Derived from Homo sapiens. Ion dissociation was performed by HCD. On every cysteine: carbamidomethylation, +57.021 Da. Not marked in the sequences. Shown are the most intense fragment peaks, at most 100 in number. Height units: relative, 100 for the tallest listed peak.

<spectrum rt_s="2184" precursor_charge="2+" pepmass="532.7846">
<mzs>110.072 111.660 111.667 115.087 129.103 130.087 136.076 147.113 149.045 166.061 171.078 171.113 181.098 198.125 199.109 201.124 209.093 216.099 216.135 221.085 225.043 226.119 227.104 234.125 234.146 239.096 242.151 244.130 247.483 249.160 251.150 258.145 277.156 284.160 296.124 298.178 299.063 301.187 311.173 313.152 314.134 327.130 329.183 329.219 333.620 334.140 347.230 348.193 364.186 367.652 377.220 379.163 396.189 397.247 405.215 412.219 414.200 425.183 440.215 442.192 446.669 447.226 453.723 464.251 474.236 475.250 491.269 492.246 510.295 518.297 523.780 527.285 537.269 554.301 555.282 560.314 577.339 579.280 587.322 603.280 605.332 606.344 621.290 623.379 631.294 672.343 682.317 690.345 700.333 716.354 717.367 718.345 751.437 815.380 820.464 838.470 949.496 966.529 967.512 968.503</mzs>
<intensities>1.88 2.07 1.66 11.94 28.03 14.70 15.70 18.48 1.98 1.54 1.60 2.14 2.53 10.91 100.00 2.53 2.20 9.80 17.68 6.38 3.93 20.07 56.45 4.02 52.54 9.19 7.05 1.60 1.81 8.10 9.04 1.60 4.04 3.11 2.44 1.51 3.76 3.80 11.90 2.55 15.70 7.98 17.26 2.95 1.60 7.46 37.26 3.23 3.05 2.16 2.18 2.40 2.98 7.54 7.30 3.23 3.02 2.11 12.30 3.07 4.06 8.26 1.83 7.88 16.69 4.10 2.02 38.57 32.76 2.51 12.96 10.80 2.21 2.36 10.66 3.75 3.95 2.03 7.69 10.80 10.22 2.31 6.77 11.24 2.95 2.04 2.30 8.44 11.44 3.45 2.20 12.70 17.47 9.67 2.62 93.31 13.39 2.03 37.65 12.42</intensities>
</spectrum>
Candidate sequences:
* PQ[Deamidated]SGALYISK, almost certain
Mods: deamidation on Q2 | Elemental formula: C48H77N11O16 | Calculated monoisotopic mass: 1063.5550 Da | Precursor mass error: -0.3 ppm | Bonds covered: 8 of 9 | From protein: CD48 antigen (CD48, P09326)
Peaks accounted for: 129.103 y1-H2O, 130.087 y1-NH3, 136.076 imm Y, 147.113 y1, 199.109 a2, 201.124 int IS, 209.093 b2-H2O, 216.099 int SGA, 216.135 y2-H2O, 227.104 b2, 234.146 y2, 242.151 int GAL, 249.160 int LY-CO, 277.156 int LY, 296.124 b3-H2O, 314.134 b3, 329.183 int SGAL, 329.219 y3-H2O, 347.230 y3, 348.193 int ALY, 364.186 int YIS, 405.215 int GALY, 414.200 a5, 442.192 b5, 475.250 y9-H2O++, 510.295 y4, 523.780 precursor-H2O++, 527.285 a6, 537.269 b6-H2O, 555.282 b6, 623.379 y5, 690.345 a7, 700.333 b7-H2O, 718.345 b7, 751.437 y7, 820.464 y8-H2O, 838.470 y8, 949.496 y9-H2O, 967.512 y9